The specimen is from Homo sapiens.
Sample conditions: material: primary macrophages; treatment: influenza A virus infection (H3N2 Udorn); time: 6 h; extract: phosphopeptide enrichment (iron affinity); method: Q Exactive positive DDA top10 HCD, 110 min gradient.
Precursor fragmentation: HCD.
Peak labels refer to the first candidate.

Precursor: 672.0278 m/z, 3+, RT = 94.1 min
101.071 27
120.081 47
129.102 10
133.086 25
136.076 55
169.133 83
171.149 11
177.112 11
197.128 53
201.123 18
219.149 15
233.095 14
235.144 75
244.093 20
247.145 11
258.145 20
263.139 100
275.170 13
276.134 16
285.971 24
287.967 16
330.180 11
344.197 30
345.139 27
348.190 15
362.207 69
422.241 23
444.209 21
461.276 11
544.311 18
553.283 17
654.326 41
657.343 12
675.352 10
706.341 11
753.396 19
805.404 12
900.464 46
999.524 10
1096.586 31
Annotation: 263.139 [b2]; 169.133 [PV-CO internal]; 235.144 [a2]; 362.207 [b3]; 136.076 [immonium Y]; 197.128 [PV internal]; 120.081 [immonium F]; 900.464 [y7]; 654.326 [y5]; 1096.586 [y9]; 344.197 [b3-H2O]; 345.139 [TDQ internal]; 101.071 [immonium Q]; 422.241 [y3]; 444.209 [VTDQ internal]; 258.145 [y2-NH3]; 244.093 [DQ internal]; 753.396 [y6]; 544.311 [b5-H2O]; 201.123 [VT internal]; 553.283 [y4]; 276.134 [FQ internal]; 219.149 [VF-CO internal]; 348.190 [FVT internal]; 233.095 [TM internal]; 275.170 [y2]; 805.404 [b7]; 330.180 [FVT-H2O internal]; 461.276 [b4]; 247.145 [VF internal]; 999.524 [y8]; 675.352 [PVFVTM internal]; 129.102 [y1-H2O]
Ranked matches: {"VYVVTDQIPVFVTMFQK": "99%"}
Modifications: none
Elemental formula: C96H148N20O25S
Precursor error: -1.5 ppm
Intensity explained: 90%
Protein match: Transmembrane glycoprotein NMB (GPNMB, Q14956)
Protein's organism: Homo sapiens
Neutral mass: 2013.062 Da
Order taken from the database: V1-Y2, T5-Q7, Q16-K17